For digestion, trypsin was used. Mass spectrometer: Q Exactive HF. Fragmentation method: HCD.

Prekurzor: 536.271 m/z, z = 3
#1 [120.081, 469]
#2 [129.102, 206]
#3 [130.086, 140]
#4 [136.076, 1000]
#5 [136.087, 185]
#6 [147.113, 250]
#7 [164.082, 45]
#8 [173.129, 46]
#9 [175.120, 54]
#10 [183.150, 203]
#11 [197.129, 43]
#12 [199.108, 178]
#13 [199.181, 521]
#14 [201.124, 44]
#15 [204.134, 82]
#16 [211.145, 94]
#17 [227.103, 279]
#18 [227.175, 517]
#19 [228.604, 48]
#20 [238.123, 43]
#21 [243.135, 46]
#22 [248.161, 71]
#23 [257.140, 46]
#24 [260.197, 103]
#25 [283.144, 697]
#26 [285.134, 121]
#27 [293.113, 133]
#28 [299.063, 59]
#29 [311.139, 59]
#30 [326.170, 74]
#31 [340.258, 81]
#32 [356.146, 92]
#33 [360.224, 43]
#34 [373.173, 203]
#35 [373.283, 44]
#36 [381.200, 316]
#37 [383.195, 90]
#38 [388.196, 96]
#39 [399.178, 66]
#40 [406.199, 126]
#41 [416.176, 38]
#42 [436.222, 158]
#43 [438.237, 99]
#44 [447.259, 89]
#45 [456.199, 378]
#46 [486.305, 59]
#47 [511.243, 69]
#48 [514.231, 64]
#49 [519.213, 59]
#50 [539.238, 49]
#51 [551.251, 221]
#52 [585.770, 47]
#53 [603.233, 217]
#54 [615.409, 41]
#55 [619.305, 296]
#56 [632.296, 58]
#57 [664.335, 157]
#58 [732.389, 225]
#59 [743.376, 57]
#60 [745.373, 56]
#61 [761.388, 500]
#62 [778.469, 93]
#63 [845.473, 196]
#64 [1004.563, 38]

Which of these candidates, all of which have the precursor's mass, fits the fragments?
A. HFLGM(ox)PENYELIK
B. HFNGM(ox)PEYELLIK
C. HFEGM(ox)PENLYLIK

B, which is HFNGM(ox)PEYELLIK. b and y ions that find a matching peak: 4 for A, 11 for B and 4 for C.

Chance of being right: 0.99
Peak identities: 147.113 = y1, 260.197 = y2, 373.283 = y3, 615.409 = y5, 778.469 = y6, 1004.563 = y8, 285.134 = b2, 399.178 = b3, 456.199 = b4, 228.604 = b4^2+, 603.233 = b5, 129.102 = y1-H2O, 130.086 = y1-NH3, 539.238 = b5-CH4SO, 293.113 = b5-H2O^2+, 257.140 = a2, 340.258 = internal LLI, 406.199 = internal YEL, 632.296 = internal PEYEL, 745.373 = internal PEYELL, 120.081 = immonium F, 136.076 = immonium Y
Likely interfering peptide: YFPLDGMTK (2+), giving 248.161 = y2, 311.139 = b2, 436.222 = y4, 551.251 = y5, 664.335 = y6, 761.388 = y7